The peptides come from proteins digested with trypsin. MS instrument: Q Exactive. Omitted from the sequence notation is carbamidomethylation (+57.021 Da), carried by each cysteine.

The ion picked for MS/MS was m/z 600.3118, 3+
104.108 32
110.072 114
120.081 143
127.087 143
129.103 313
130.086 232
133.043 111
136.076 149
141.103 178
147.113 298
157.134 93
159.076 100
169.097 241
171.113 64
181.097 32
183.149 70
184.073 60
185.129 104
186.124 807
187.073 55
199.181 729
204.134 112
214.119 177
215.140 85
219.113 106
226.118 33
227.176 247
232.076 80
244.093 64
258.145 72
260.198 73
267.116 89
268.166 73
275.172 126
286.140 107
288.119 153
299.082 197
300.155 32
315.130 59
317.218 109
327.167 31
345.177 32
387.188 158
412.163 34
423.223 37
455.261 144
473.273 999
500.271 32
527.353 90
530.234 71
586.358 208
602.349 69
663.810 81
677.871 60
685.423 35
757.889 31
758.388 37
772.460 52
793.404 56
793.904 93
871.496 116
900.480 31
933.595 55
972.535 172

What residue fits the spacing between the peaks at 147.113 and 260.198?
The gap equals 113.085 and corresponds to leucine or isoleucine (L/I), which has a residue mass of 113.084.

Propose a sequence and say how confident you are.
NVACCGGFHRLPLGIK
Confidence: near certain

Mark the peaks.
imm(H) at 110.072, imm(F) at 120.081, y1-H2O at 129.103, y1-NH3 at 130.086, imm(C(cam)) at 133.043, y1 at 147.113, a2 at 186.124, b2 at 214.119, y2 at 260.198, internal PLG at 268.166, y3 at 317.218, y5 at 527.353, y12^2+ at 677.871, y13^2+ at 757.889, y13^2+ M+1 at 758.388, y14^2+ at 793.404, y14^2+ M+1 at 793.904, y8 at 933.595